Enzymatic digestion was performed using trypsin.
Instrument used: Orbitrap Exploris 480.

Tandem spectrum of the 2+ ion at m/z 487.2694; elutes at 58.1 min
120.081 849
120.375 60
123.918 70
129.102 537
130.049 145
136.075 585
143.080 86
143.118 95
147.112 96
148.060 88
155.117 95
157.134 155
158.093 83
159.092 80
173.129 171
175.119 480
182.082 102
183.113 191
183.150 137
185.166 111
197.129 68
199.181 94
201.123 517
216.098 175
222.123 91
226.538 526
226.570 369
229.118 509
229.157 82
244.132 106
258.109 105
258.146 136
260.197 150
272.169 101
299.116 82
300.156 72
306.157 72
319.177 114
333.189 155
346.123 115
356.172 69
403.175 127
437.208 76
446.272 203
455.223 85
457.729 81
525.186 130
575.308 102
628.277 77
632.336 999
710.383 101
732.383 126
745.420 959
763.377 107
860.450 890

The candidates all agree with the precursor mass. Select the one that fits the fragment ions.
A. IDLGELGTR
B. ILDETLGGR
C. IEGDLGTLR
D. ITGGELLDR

A, which is IDLGELGTR.

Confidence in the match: confident
Assignments: 158.093 = y1-NH3, 175.119 = y1, 201.123 = a2, 229.118 = b2, 300.156 = LGE internal, 333.189 = y3, 446.272 = y4, 575.308 = y5, 632.336 = y6, 745.420 = y7, 860.450 = y8